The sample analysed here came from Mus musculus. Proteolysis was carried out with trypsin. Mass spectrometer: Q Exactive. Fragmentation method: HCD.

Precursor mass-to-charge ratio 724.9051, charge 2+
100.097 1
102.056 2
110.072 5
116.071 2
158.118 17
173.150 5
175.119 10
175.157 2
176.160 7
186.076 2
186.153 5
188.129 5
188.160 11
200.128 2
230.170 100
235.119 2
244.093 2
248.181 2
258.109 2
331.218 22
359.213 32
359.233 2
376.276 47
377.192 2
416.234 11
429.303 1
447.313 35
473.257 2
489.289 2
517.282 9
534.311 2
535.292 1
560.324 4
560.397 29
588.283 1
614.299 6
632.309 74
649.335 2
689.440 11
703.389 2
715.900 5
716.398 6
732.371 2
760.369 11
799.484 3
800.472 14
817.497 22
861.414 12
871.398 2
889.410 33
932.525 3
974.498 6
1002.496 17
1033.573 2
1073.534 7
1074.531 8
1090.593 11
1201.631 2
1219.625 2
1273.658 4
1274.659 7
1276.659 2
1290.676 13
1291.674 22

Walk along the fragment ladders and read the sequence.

Precursor m/z 724.9051, charge 2+, neutral mass 1447.796 Da.

Beginning at water plus a proton (19.018), read the y ions from the C-terminus:
y1 376.276: +357.258 = K(+229.16)
y2 447.313: +71.037 = A
y3 560.397: +113.084 = L/I
y4 689.440: +129.043 = E
y5 817.497: +128.057 = Q
y6 932.525: +115.028 = D
y7 1033.573: +101.048 = T
y8 1090.593: +57.020 = G
What is left from the last y ion to MH+: 358.21 = E with the terminal +229.16

The b-ion series, read from the N-terminus, with a start of 1.007 (one proton):
b1 359.213: +358.206 = E with the terminal +229.16
b2 416.234: +57.021 = G
b3 517.282: +101.048 = T
b4 632.309: +115.027 = D
b5 760.369: +128.060 = Q
b6 889.410: +129.041 = E
b7 1002.496: +113.086 = L/I
b8 1073.534: +71.038 = A
The last b ion falls 357.26 short of MH+ minus water, which corresponds to K(+229.16)

The spectrum is assigned to (tmt)-EGTDQELAK(tmt), calculated mass 1447.792 Da. The masses do not tell L from I, so that choice is not read from the ladders.

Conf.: very high
What each peak is:
* 376.28 = y_1
* 447.31 = y_2
* 560.40 = y_3
* 689.44 = y_4
* 817.50 = y_5
* 932.53 = y_6
* 1033.57 = y_7
* 1090.59 = y_8
* 359.21 = b_1
* 416.23 = b_2
* 517.28 = b_3
* 632.31 = b_4
* 760.37 = b_5
* 889.41 = b_6
* 1002.50 = b_7
* 1073.53 = b_8
* 429.30 = y_2-H2O
* 799.48 = y_5-H2O
* 800.47 = y_5-NH3
* 614.30 = b_4-H2O
* 871.40 = b_6-H2O
* 331.22 = a_1
* 489.29 = a_3
* 732.37 = a_5
* 861.41 = a_6
* 974.50 = a_7
* 715.90 = precursor-H2O²⁺
* 244.09 = int(DQ)
* 258.11 = int(QE)
* 102.06 = immonium E
* 230.17 = whole tag
* 716.40 = precursor-H2O²⁺+i
* 1074.53 = b_8+i